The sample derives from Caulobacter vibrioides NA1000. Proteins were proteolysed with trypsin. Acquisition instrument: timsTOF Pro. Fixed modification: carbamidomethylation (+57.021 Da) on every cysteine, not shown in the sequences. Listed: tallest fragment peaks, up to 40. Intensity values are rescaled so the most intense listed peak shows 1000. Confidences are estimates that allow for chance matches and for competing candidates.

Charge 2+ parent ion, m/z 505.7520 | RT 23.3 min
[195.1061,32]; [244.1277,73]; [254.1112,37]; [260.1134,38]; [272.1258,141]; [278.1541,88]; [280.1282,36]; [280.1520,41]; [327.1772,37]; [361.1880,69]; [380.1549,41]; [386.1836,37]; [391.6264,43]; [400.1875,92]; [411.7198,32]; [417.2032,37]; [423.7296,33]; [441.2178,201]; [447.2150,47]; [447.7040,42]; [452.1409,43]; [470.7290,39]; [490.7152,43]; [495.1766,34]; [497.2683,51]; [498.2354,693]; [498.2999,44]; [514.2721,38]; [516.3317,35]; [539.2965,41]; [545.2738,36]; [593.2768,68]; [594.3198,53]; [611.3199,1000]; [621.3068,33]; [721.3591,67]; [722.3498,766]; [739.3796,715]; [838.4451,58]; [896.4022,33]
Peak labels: 278.15 y2; 441.22 y3; 498.24 y4; 611.32 y5; 739.38 y6; 838.45 y7; 272.13 b3; 400.19 b4; 722.35 y6-NH3; 254.11 b3-H2O; 244.13 a3
Suggested sequence: GDVQIGYMK - 99%
Chemical formula: C44H71N11O14S
Calculated monoisotopic mass: 1009.4903 Da
Mass error: -0.8 ppm
Backbone bonds with an ion: 6 of 8
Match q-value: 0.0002
Taxon: Caulobacter vibrioides
Observed mass: 1009.489 Da
Order taken from the database: G1-D2, M8-K9